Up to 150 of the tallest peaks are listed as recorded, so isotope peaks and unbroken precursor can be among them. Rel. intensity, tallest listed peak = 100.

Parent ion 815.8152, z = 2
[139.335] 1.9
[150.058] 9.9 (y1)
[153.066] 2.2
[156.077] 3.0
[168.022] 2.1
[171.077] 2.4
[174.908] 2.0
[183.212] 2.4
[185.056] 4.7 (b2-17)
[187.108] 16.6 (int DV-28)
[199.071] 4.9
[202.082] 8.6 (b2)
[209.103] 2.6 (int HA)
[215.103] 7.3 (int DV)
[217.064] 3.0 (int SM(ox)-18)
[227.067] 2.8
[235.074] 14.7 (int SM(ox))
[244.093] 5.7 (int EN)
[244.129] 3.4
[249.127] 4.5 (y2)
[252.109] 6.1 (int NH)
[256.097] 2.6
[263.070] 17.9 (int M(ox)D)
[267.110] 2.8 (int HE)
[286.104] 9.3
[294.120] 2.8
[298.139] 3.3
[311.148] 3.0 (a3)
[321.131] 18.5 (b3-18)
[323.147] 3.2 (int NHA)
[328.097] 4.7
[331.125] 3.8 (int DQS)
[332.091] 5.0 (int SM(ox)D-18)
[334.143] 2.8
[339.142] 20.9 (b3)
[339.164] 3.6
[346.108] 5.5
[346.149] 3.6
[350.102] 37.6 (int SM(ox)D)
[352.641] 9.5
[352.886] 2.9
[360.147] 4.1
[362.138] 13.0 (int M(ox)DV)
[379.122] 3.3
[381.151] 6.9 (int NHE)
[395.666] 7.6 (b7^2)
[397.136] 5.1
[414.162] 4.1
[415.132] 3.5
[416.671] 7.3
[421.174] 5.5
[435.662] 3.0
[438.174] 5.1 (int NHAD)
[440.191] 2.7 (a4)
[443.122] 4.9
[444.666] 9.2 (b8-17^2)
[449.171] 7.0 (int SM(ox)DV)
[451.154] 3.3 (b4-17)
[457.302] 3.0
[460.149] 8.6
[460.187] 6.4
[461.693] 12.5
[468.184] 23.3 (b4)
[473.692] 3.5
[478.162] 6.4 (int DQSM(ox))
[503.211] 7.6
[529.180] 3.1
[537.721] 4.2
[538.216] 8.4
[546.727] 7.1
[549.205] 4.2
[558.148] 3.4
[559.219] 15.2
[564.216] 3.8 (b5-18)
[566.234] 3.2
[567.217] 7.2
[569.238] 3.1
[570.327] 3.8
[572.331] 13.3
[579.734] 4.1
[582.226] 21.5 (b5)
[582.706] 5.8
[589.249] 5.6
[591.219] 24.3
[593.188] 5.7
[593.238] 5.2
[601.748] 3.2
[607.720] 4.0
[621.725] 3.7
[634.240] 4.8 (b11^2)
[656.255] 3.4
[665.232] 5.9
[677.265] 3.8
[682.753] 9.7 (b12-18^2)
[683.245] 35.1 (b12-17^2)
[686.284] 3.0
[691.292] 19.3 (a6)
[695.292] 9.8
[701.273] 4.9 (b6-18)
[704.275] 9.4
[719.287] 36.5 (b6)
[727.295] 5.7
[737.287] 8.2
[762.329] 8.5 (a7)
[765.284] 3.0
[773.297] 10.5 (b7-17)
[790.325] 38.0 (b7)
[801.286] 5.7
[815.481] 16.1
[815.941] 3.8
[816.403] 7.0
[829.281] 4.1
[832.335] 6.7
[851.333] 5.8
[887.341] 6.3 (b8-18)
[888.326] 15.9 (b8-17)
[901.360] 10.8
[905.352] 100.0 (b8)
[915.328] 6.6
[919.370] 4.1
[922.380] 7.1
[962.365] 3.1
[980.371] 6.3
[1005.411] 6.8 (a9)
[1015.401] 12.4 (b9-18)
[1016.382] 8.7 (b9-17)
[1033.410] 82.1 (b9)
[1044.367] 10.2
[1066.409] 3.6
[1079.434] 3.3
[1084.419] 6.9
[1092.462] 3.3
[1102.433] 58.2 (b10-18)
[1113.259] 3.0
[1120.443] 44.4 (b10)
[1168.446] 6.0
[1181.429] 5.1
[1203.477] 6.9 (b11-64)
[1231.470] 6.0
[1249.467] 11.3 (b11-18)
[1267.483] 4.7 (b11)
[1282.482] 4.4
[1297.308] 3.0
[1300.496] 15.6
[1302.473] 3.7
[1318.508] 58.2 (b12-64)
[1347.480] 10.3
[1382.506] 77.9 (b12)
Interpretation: SNHENHADQSM(ox)DVM (99%)
Modified residues: oxidation on M11; Formula: C62H95N21O27S2; Protein match: Synaptonemal complex protein 4 (syp-4, Q9N5K3); Location: 396-409; Species: Caenorhabditis elegans; Measured neutral mass: 1629.616 Da; Cleavage: one end was not made by the enzyme

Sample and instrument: The sample was sourced from Caenorhabditis elegans. Recorded for this sample: strain: syp-4::ha(ie29); gfp::cosa-1(meIs8); genotype: HA-tagged SYP-4, GFP-tagged COSA-1; material: meiotic nuclei from germline; time: young adult (48 hours after L1); medium: peptone-enriched nematode growth medium with E. coli OP50; treatment: bait: anti-HA antibody (SYP-4::HA); extract: anti-HA immunoprecipitation, in-gel digestion. Protease used: chymotrypsin.